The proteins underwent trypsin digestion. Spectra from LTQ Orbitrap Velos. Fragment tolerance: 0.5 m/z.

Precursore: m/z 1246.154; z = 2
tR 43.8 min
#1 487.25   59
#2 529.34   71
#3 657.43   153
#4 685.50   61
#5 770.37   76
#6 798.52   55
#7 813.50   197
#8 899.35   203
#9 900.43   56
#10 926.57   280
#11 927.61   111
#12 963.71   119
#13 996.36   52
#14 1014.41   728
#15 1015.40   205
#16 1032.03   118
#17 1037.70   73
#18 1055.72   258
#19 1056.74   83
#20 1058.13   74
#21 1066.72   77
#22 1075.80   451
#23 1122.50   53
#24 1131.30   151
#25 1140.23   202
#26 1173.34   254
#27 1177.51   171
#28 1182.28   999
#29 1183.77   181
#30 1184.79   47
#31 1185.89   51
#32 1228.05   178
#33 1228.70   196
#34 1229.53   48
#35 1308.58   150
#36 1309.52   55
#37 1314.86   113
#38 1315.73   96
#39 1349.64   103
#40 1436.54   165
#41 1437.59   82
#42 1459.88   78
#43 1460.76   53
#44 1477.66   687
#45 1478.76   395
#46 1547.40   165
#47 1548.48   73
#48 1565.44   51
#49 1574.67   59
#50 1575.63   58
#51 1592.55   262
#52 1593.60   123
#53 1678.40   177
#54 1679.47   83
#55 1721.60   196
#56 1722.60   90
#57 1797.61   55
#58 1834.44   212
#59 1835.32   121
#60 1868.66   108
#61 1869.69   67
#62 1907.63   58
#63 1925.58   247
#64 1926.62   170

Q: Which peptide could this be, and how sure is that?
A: LVESHGFEDYMKELGVGLALRK, 99%

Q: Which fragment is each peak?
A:
487.25 → y_4
657.43 → y_6
770.37 → b_7
813.50 → y_8
899.35 → b_8
900.43 → b_8 isotope
926.57 → y_9
927.61 → y_9 isotope
963.71 → y_17(2+)
996.36 → b_9-H2O
1014.41 → b_9
1015.40 → b_9 isotope
1032.03 → y_18(2+)
1037.70 → y_10-H2O
1055.72 → y_10
1056.74 → y_10 isotope
1066.72 → y_19-H2O(2+)
1075.80 → y_19(2+)
1140.23 → y_20(2+)
1173.34 → b_21(2+)
1177.51 → b_10
1183.77 → y_11
1184.79 → y_11 isotope
1308.58 → b_11
1309.52 → b_11 isotope
1314.86 → y_12
1315.73 → y_12 isotope
1436.54 → b_12
1437.59 → b_12 isotope
1459.88 → y_13-H2O
1477.66 → y_13
1478.76 → y_13 isotope
1565.44 → b_13
1574.67 → y_14-H2O
1575.63 → y_14-H2O isotope

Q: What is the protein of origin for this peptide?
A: Fatty acid-binding protein 5 (Fabp5, P55053), residues 13 to 34.

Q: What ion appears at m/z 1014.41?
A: The ion at m/z 1014.41 is b_9, corresponding to the first 9 residues (LVESHGFED), charge 1+.